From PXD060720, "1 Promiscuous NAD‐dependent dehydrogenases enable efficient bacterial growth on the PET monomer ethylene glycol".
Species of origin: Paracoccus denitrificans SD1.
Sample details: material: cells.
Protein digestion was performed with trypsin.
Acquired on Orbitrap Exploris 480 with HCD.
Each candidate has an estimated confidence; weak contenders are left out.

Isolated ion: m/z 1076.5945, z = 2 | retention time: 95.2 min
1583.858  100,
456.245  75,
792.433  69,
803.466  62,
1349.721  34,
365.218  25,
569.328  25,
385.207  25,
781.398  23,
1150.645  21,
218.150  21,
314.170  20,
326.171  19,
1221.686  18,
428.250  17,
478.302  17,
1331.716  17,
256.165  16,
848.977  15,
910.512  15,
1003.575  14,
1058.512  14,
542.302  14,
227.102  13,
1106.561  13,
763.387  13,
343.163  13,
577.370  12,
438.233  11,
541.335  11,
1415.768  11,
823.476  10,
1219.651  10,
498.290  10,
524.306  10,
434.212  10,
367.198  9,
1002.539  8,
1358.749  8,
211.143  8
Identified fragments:
m/z 218.15: y2 +AK
m/z 365.22: y3 +F
m/z 478.30: y4 +L
m/z 577.37: y5 +V
m/z 803.47: y7 +PE
m/z 1003.58: y9 +TV
m/z 1150.65: y10 +F
m/z 1221.69: y11 +A
m/z 1358.75: y12 +H
m/z 1415.77: y13 +G
m/z 1583.86: y15 +PA
m/z 792.43: y15^2
m/z 848.98: y16^2 +L
m/z 256.17: b3 +AAL
m/z 385.21: b4 +E
m/z 456.25: b5 +A
m/z 569.33: b6 +L
m/z 1002.54: b11
m/z 1349.72: b14 +FTV
m/z 367.20: b4-18
m/z 438.23: b5-18
m/z 1331.72: b14-18
m/z 428.25: a5
m/z 541.34: a6
m/z 211.14: internal-LP
m/z 227.10: internal-PE
m/z 314.17: internal-ALE
m/z 326.17: internal-VPE
m/z 434.21: internal-PAGHA
Hits:
  AALEALPAGHAFTVPEVLFAK (prob. 99%)
Theoretical neutral mass: 2151.1728 Da
Precursor mass error: +0.8 ppm
Intensity explained: 83%
Backbone bonds with an ion: 14 of 20
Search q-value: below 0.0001
Protein match: Methionine--tRNA ligase (metG, A1B3P3)
Position in protein: 534-554
Organism: Paracoccus denitrificans
Order taken from the database: A1-L3, P7-A8, T13-V14, P15-E16, A20-K21